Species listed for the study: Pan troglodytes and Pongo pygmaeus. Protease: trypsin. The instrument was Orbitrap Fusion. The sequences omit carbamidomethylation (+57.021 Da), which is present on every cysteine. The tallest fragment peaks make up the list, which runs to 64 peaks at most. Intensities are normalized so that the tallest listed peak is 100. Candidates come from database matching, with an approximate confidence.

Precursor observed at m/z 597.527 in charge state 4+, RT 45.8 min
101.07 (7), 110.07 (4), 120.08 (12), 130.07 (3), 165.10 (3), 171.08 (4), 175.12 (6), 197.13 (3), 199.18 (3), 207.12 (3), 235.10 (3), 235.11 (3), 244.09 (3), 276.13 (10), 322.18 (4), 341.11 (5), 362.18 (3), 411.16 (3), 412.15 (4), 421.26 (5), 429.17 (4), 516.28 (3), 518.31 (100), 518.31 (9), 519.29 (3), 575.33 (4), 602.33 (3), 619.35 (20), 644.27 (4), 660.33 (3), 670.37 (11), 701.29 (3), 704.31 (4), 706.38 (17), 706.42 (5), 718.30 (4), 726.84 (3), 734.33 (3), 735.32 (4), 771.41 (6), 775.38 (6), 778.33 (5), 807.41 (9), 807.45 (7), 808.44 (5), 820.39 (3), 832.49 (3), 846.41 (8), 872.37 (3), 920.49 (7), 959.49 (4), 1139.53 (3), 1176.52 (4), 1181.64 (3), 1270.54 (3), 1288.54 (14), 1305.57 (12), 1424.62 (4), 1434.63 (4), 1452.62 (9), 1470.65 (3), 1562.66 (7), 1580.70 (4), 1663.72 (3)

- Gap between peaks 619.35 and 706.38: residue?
  A residue mass of 87.03, that of serine (S), matches the observed gap of 87.03.

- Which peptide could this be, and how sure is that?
  QDNAVSHHTWEFQTSTPVFR (near certain)

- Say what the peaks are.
  101.07 -> a1, 110.07 -> Imm-H, 120.08 -> Imm-F, 175.12 -> y1, 197.13 -> int. PV, 244.09 -> b2, 276.13 -> int. FQ, 322.18 -> y2, 341.11 -> b3-17, 411.16 -> b4-18, 412.15 -> b4-17, 421.26 -> y3, 429.17 -> b4, 518.31 -> y4, 602.33 -> y5-17, 619.35 -> y5, 644.27 -> b11-18^2, 706.38 -> y6, 718.30 -> b12-17^2, 734.33 -> b7-18, 735.32 -> b7-17, 807.45 -> y7, 872.37 -> b8-17, 1176.52 -> b10, 1288.54 -> b11-17, 1305.57 -> b11, 1434.63 -> b12-18, 1452.62 -> b12, 1562.66 -> b13-18, 1580.70 -> b13, 1663.72 -> b14-18

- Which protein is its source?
  Protein-glutamine gamma-glutamyltransferase 4 (TGM4, Q3I1X6, Pan troglodytes), residues 18 to 37; the same sequence is also encoded elsewhere (other genes: 1).

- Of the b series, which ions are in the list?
  b2, b4, b10, b11, b12 and b13.